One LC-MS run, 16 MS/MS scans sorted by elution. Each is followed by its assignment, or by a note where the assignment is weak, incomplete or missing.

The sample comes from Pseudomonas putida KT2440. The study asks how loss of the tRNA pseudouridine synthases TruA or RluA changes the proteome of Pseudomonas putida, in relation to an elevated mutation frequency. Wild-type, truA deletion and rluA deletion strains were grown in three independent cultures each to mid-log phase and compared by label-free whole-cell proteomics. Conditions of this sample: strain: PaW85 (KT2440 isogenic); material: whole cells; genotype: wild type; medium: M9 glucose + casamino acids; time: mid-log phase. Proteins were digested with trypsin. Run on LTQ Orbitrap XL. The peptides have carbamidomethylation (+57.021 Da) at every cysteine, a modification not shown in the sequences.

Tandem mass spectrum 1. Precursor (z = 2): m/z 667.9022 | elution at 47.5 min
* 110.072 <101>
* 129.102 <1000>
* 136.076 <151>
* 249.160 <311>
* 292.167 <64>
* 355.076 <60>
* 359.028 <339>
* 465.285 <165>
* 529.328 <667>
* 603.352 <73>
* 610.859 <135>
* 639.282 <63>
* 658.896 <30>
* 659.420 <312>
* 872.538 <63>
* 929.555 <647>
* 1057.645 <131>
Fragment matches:
y1-H2O	129.102
y10^2	529.328
y9	929.555
y6	659.420
a2	249.160
y9^2	465.285
imm(Y)	136.076
y11^2	610.859
y10	1057.645
int YK	292.167
y8	872.538
Rank 1: LYKGNVTVVGRK as its M+1 isotope (probable)
Neutral mass: 1333.790 Da (M+1 peak)

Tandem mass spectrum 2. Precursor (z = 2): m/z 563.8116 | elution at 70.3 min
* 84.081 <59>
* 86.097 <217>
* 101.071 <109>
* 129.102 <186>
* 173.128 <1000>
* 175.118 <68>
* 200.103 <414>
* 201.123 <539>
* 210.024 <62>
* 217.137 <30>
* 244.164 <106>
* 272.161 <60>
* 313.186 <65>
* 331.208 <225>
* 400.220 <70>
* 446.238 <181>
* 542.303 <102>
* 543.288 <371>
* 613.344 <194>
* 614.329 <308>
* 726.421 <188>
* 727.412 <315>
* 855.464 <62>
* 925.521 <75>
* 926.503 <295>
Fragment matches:
a2	173.128
b2	201.123
int AQ	200.103
y5	543.288
y7	727.412
y6	614.329
y9	926.503
y3	331.208
imm(L/I)	86.097
y4	446.238
imm(Q)	101.071
a3	244.164
b4	400.220
y1	175.118
int AQI	313.186
y8	855.464
b3	272.161
Rank 1: TVAQIAPN[Deamidated]GVR (secure)
Neutral mass: 1125.609 Da

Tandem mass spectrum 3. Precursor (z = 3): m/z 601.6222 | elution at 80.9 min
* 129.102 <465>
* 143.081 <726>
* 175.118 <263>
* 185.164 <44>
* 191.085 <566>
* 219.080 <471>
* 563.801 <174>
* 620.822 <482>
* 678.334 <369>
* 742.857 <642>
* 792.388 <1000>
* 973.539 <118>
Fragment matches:
y13^2	792.388
y12^2	742.857
a2	191.085
y10^2	620.822
b2	219.080
y11^2	678.334
y1	175.118
y9^2	563.801
Rank 1: SMVEDNPQQVDRIDR as its M+1 isotope (favoured); alternatively AM[Oxidation]VEDNPQQVDRIDR as its M+1 isotope (outside chance)
Neutral mass: 1801.845 Da (M+1 peak)

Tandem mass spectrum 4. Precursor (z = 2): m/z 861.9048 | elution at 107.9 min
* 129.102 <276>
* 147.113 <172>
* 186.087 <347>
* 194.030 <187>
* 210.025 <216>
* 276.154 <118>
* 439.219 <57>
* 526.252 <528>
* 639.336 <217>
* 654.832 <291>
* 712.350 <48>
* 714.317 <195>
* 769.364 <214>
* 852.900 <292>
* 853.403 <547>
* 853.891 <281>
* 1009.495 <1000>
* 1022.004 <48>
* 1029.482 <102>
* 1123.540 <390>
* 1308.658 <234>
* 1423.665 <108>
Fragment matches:
y8	1009.495
prec-NH3^2	853.403
y4	526.252
y9	1123.540
b2	186.087
prec-H2O^2	852.900
y11^2	654.832
y1-H2O	129.102
y11	1308.658
y5	639.336
y13^2	769.364
b7	714.317
y1	147.113
y2	276.154
y12	1423.665
y3	439.219
y12^2	712.350
Rank 1: ANNN[Deamidated]GKNPSWLSYEK (secure)
Neutral mass: 1721.795 Da

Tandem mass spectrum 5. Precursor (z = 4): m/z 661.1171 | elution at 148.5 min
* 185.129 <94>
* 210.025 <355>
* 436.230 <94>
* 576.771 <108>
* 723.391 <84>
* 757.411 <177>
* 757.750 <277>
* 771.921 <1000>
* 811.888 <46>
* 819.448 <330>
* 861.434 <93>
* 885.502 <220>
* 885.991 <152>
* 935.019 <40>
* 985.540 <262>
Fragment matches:
y14^2	771.921
y23^3	819.448
y21^3 isotope	757.750
b10	985.540
y16^2	885.502
y21^3	757.411
b2	185.129
b14^2	723.391
y17^2	935.019
Rank 1: AISVN[Deamidated]GKTVNIPSYQVRPGDVVAVR as its M+1 isotope (favoured); alternatively AISVNGKTVN[Deamidated]IPSYQVRPGDVVAVR as its M+1 isotope (outside chance)
Neutral mass: 2640.439 Da (M+1 peak)

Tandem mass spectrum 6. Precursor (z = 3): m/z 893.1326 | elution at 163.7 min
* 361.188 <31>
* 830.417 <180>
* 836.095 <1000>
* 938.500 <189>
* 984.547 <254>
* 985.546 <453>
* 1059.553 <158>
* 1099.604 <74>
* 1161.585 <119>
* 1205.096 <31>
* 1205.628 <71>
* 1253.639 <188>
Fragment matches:
y23^3	836.095
y17^2	938.500
y23^2	1253.639
y19^2	1059.553
y21^2	1161.585
Rank 1: AVPSGFNQGNTLTLNLNRPDFTTAK as its M+1 isotope (uncertain)
Neutral mass: 2676.376 Da (M+1 peak)

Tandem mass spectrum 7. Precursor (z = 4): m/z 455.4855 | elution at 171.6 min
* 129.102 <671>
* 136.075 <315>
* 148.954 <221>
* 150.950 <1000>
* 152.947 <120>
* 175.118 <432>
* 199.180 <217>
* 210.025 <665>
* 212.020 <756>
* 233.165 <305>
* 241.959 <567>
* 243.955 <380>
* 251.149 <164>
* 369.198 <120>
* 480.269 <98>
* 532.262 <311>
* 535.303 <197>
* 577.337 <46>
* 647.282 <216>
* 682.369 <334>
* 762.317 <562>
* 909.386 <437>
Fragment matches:
y6	762.317
y7	909.386
y1	175.118
b6	682.369
imm(Y)	136.075
y4	532.262
y5	647.282
b5	535.303
b2	251.149
y3	369.198
Rank 1: IHVQGFIIFDDYGHR as its M+2 isotope (secure)
Neutral mass: 1817.913 Da (M+2 peak)

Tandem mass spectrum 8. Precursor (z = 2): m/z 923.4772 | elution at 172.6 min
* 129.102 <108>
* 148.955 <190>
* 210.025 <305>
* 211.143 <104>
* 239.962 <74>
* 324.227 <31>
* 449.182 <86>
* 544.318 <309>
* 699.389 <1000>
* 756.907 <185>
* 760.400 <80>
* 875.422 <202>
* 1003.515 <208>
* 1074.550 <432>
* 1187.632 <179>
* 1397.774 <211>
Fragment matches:
y13^2	699.389
y10	1074.550
y5	544.318
y13	1397.774
y9	1003.515
y8	875.422
y14^2	756.907
int PL	211.143
b3	449.182
y7	760.400
int PLL	324.227
Rank 1: FWDPLLAKDTN[Deamidated]GALQR (secure)
Neutral mass: 1844.940 Da

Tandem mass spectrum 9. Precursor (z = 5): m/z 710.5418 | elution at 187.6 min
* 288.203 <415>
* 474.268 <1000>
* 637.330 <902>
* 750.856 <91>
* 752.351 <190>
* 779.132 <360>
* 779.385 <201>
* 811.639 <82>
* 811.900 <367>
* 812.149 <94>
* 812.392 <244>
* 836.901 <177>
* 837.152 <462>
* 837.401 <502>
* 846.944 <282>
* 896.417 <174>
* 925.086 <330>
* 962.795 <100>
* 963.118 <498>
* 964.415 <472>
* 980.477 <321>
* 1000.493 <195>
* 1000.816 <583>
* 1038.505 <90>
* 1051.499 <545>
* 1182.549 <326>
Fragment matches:
y4	474.268
y5	637.330
y9	1051.499
y2	288.203
y23^3	925.086
y10	1182.549
y8	980.477
y25^3	1000.493
y6	752.351
y24^3	962.795
Rank 1: NSTMIIISHDRHFLNSVCTHMADLDYGELR as its M+3 isotope (probable)
Neutral mass: 3547.673 Da (M+3 peak)

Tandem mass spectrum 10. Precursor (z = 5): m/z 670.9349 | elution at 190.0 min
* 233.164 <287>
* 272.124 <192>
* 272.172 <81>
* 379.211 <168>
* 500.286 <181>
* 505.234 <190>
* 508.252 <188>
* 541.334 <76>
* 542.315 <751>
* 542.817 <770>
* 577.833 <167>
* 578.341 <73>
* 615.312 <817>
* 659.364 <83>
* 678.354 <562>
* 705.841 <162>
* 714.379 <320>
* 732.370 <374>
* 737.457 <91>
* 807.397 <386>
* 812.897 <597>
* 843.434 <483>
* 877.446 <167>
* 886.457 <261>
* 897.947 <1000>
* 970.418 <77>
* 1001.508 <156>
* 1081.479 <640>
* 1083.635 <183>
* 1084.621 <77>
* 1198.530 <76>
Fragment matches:
y5	615.312
y6	714.379
b16^2	886.457
y4	500.286
b16-H2O^2	877.446
b18-H2O^2	1001.508
b6	659.364
y2	272.172
y10-NH3	1198.530
Rank 1: AIHSHLPADGRPFWVSFTLQDEEVDEVPR as its M+3 isotope (probable)
Neutral mass: 3349.638 Da (M+3 peak)

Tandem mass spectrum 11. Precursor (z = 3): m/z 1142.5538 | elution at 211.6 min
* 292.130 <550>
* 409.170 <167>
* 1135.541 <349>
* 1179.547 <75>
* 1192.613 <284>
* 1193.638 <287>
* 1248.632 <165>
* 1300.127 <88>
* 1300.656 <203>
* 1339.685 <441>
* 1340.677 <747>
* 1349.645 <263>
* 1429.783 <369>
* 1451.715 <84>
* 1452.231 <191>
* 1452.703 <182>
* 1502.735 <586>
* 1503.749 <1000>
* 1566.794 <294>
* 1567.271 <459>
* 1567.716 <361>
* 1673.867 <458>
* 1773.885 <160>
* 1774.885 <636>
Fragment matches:
y25-H2O^2	1340.677
b2	292.130
y9	1135.541
y25^2	1349.645
y10	1248.632
y24^2	1300.127
y27^2	1451.715
Rank 1: YQTEGFVLEGGSIHVDGEGTVITTEECLLNR as its M+2 isotope (uncertain)
Neutral mass: 3424.640 Da (M+2 peak)

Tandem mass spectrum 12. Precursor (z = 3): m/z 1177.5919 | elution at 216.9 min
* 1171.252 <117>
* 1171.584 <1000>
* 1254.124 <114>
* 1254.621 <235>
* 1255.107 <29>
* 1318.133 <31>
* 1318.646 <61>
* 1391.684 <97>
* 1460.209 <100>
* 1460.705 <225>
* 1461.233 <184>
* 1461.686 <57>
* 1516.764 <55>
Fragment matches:
prec-NH3^3	1171.584
y21^2 isotope	1254.621
y24^2 isotope	1460.705
prec-H2O^3	1171.252
y21^2	1254.124
y24^2	1460.209
y23^2	1391.684
y25^2	1516.764
y22^2	1318.133
Rank 1: QGAQLLHFQPAGERPWLWCAEQWPQVGAIR as its M+1 isotope (outside chance); alternatively QGAQLLHFQPAGERPWLWCAEQ[Deamidated]WPQVGAIR (outside chance); alternatively QGAQLLHFQPAGERPWLWCAEQWPQ[Deamidated]VGAIR (outside chance)
Neutral mass: 3529.754 Da (M+1 peak)

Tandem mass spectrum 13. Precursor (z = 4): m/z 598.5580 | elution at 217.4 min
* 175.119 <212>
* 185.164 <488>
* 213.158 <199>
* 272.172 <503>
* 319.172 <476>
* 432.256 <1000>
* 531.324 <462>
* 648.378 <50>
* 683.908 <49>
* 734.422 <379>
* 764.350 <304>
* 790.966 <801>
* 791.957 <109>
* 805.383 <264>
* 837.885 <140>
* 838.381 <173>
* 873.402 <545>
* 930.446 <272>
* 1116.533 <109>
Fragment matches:
y4	432.256
b15^2	873.402
int LV-CO	185.164
y3	319.172
y5	531.324
b13^2	764.350
y1	175.119
int LV	213.158
b14^2 isotope	838.381
b14^2	837.885
Rank 1: GQFDDFIRHPGQEFALVLSGR as its M+2 isotope (probable)
Neutral mass: 2390.203 Da (M+2 peak)

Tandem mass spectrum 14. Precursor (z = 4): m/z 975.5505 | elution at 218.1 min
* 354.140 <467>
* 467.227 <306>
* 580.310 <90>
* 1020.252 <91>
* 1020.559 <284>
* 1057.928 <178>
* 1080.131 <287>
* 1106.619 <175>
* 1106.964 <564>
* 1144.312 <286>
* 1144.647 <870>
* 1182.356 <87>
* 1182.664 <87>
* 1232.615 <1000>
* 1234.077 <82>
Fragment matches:
y31^3 isotope	1144.647
b3	354.140
b4	467.227
y19^2	1080.131
y31^3	1144.312
y30^3	1106.619
b5	580.310
Rank 1: TDHILFIASGAFHLSKPSDLVPELQGRLPIRVELK as its M+2 isotope (uncertain)
Neutral mass: 3898.173 Da (M+2 peak)

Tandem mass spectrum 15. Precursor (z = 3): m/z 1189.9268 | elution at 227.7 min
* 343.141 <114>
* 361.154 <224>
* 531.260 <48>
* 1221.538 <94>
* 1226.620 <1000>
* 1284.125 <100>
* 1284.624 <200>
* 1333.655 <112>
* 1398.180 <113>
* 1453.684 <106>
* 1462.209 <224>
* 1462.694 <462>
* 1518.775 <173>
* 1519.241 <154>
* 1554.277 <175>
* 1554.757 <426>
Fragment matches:
y21^2	1226.620
y25^2	1462.209
b3	361.154
y22^2 isotope	1284.624
y27^2	1554.277
y26^2	1518.775
b3-H2O	343.141
y24^2	1398.180
y23^2	1333.655
y25-NH3^2	1453.684
y22^2	1284.125
b5	531.260
Rank 1: CSIVAIQEVDPQETNKYGVIAGEMIRDDIFR as its M+1 isotope (probable)
Neutral mass: 3566.759 Da (M+1 peak)

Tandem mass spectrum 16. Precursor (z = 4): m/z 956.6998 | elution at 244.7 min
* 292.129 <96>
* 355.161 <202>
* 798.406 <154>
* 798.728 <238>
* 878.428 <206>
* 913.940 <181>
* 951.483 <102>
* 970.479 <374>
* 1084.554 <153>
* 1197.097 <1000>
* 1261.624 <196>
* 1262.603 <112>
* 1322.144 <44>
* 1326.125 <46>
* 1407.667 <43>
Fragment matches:
y19^2	1197.097
y15^2	970.479
y13^2	878.428
int QEP	355.161
y20^2	1261.624
y14^2	913.940
y19^3	798.406
int YQ	292.129
Rank 1: EMIEEM[Oxidation]ASAYQEPEQVIAWYYKNDQQLNEVR as its M+3 isotope (outside chance); alternatively EM[Oxidation]IEEMASAYQEPEQVIAWYYKNDQQLNEVR as its M+3 isotope (outside chance)
Neutral mass: 3822.770 Da (M+3 peak)